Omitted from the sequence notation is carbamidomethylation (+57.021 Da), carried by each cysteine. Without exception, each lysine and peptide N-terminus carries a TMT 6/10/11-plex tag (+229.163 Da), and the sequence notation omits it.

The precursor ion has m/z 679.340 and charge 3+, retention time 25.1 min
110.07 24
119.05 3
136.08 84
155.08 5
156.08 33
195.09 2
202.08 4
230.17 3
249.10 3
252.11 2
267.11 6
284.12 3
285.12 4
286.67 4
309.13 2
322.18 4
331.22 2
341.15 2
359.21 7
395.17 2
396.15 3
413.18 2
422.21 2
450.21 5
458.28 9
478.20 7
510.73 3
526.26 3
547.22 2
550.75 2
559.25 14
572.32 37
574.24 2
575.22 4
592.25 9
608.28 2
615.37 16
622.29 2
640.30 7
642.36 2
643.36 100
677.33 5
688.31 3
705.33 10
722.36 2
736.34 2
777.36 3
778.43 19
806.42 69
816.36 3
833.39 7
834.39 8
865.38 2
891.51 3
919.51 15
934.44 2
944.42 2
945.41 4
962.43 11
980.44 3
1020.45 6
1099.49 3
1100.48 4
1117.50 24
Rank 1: EVNAYIPGEGHNLQEH, 99%
PTMs: only the fixed ones
Calculated mass: 2034.9962 Da
Matched intensity: 86%
Backbone bonds with an ion: 14 of 15
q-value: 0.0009
Measured neutral mass: 2034.998 Da
Specificity: one end was not made by the enzyme
Assigned peaks: 156.08 [y1], 285.12 [y2], 413.18 [y3], 526.26 [y4], 640.30 [y5], 777.36 [y6], 834.39 [y7], 1020.45 [y9], 510.73 [y9^2], 1117.50 [y10], 559.25 [y10^2], 359.21 [b1], 458.28 [b2], 572.32 [b3], 643.36 [b4], 806.42 [b5], 919.51 [b6], 267.11 [y2-18], 395.17 [y3-18], 396.15 [y3-17], 622.29 [y5-18], 945.41 [y8-18], 1099.49 [y10-18], 1100.48 [y10-17], 550.75 [y10-17^2], 331.22 [a1], 615.37 [a4], 778.43 [a5], 891.51 [a6], 155.08 [PG internal], 195.09 [GH internal], 252.11 [HN internal], 284.12 [PGE internal], 309.13 [GHN internal], 341.15 [PGEG internal], 422.21 [GHNL internal], 478.20 [PGEGH internal], 592.25 [PGEGHN internal], 110.07 [imm H], 136.08 [imm Y], 230.17 [cleaved tag]

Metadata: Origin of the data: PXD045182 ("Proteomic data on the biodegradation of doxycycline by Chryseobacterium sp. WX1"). Species sampled: Chryseobacterium sp. P567. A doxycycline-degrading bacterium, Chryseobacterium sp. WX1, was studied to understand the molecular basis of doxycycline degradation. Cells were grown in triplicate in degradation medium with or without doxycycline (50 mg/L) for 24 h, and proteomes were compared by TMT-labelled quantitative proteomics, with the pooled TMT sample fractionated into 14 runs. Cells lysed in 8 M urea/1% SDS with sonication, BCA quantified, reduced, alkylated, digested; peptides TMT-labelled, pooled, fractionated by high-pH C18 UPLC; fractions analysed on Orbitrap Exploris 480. Recorded for this sample: strain: WX1; material: cells; time: 24 h; medium: doxycycline degradation medium. Proteins were subjected to digestion with trypsin. Mass spectrometer Orbitrap Exploris 480, fragmentation HCD.